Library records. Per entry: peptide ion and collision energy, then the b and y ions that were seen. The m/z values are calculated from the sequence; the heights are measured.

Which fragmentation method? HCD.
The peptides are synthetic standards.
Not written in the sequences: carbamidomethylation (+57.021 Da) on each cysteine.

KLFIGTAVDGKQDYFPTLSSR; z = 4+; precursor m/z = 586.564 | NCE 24
175.119  2 y1 | 231.637  1 y4^2 | 242.186  3 b2 | 262.151  2 y2 | 330.687  100 y6^2 | 349.183  13 y3 |
366.226  1 b7^2 | 389.255  5 b3 | 404.222  8 y7^2 | 415.760  2 b8^2 | 458.586  1 b13^3 | 462.267  16 y4 |
473.274  1 b9^2 | 502.339  7 b4 | 559.360  2 b5 | 563.315  21 y5 | 565.832  1 b11^2 | 627.996  1 b17^3 |
629.861  2 b12^2 | 660.367  86 y6 | 687.375  39 b13^2 | 699.854  2 y12^2 | 731.445  11 b7 | 757.368  6 y13^2 |
768.906  71 b14^2 | 806.902  2 y14^2 | 807.436  4 y7 | 830.513  8 b8 | 842.441  33 b15^2 | 941.491  1 b17^2 |
945.540  4 b9 | 1002.562  1 b10

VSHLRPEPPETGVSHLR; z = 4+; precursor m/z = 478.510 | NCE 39
175.119  42 y1 | 187.108  8 b2 | 213.135  21 y3^2 | 256.651  27 y4^2 | 257.149  6 y7^3 | 288.203  25 y2 |
297.180  7 b5^2 | 334.696  4 y6^2 | 385.219  4 y7^2 | 410.227  21 b7^2 | 425.262  29 y3 | 434.226  20 b12^3 |
437.251  3 b4 | 449.741  7 y8^2 | 458.754  38 b8^2 | 498.267  9 y9^2 | 507.280  10 b9^2 | 512.294  100 y4 |
546.793  11 y10^2 | 571.801  9 b10^2 | 575.645  2 y15^3 | 593.352  25 b5 | 611.362  16 y5 | 622.325  2 b11^2 |
650.836  2 b12^2 | 668.384  35 y6 | 737.892  3 y13^2 | 769.432  31 y7 | 794.434  7 y14^2 | 819.447  24 b7 |
898.474  14 y8 | 916.500  5 b8 | 995.527  16 y9 | 1092.580  4 y10 | 1142.595  3 b10

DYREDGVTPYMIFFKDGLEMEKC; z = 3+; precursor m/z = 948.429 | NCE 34
179.048  83 y1 | 279.098  4 b2 | 307.143  100 y2 | 418.183  16 b7^2 | 435.199  9 b3 | 436.186  24 y3 |
468.707  17 b8^2 | 517.233  31 b9^2 | 555.252  13 y9^2 | 564.241  15 b4 | 567.227  21 y4 | 598.765  35 b10^2 |
628.786  10 y10^2 | 664.285  19 b11^2 | 679.268  38 b5 | 696.269  13 y5 | 702.320  9 y11^2 | 720.827  6 b12^2 |
736.290  14 b6 | 758.862  5 y12^2 | 809.353  4 y6 | 824.383  2 y13^2 | 835.358  37 b7 | 866.375  19 y7 |
936.406  80 b8 | 954.441  4 y15^2 | 981.402  22 y8 | 989.456  7 b16^2 | 1017.967  3 b17^2 | 1109.497  15 y9 |
1196.522  36 b10 | 1256.565  11 y10 | 1327.562  21 b11 | 1403.633  7 y11 | 1440.646  7 b12

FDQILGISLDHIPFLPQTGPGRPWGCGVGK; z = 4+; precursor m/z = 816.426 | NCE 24
147.113  1 y1 | 263.103  18 b2 | 360.224  1 y4 | 391.161  54 b3 | 486.242  3 y14^3 | 504.245  33 b4 |
518.593  13 y15^3 | 556.288  2 y16^3 | 585.795  2 y11^2 | 614.306  2 y12^2 | 617.329  19 b5 | 620.322  5 b11^2 |
637.661  6 y18^3 | 664.830  2 y13^2 | 674.351  4 b6 | 675.356  3 y19^3 | 676.864  3 b12^2 | 721.042  2 y20^3 |
725.390  1 b13^2 | 728.859  1 y14^2 | 759.385  3 y21^3 | 777.386  29 y15^2 | 787.435  5 b7 | 797.079  4 y22^3 |
798.925  2 b14^2 | 826.090  23 y23^3 | 833.928  4 y16^2 | 855.467  2 b15^2 | 860.408  1 y8 | 863.785  12 y24^3 |
874.467  1 b8 | 882.792  100 y25^3 | 907.462  3 y17^2 | 915.150  2 b25^3 | 920.487  90 y26^3 | 955.988  62 y18^2 |
958.181  36 y27^3 | 1000.867  14 y28^3 | 1012.530  3 y19^2 | 1039.210  9 y29^3 | 1039.531  16 b29^3 | 1081.060  2 y20^2 |
1102.578  1 b10 | 1138.573  2 y21^2 | 1170.584  1 y11 | 1195.115  1 y22^2 | 1238.631  1 y23^2 | 1239.637  3 b11 |
1323.684  1 y25^2 | 1328.653  1 y13 | 1352.721  2 b12 | 1449.774  1 b13 | 1553.764  1 y15 | 1709.926  1 b15

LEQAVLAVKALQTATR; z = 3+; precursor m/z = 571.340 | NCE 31
175.119  8 y1 | 243.134  57 b2 | 276.167  3 y2 | 347.204  3 y3 | 371.193  27 b3 | 442.230  16 b4 |
444.767  31 y8^2 | 448.251  19 y4 | 494.301  26 y9^2 | 529.819  49 y10^2 | 541.298  8 b5 | 576.310  35 y5 |
586.362  91 y11^2 | 635.896  51 y12^2 | 671.414  83 y13^2 | 689.394  38 y6 | 735.444  100 y14^2 | 760.431  76 y7 |
799.965  42 y15^2 | 888.526  61 y8 | 987.595  29 y9 | 1058.632  31 y10 | 1171.716  20 y11 | 1270.784  2 y12

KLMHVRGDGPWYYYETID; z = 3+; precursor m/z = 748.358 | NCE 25
134.045  8 y1 | 247.129  29 y2 | 348.177  7 y3 | 469.255  1 b8^2 | 477.219  2 y4 | 497.766  1 b9^2 |
639.332  13 b11^2 | 640.282  1 y5 | 720.864  51 b12^2 | 802.396  93 b13^2 | 883.927  46 b14^2 | 937.504  3 b8 |
948.448  76 b15^2 | 998.972  100 b16^2 | 1055.514  5 b17^2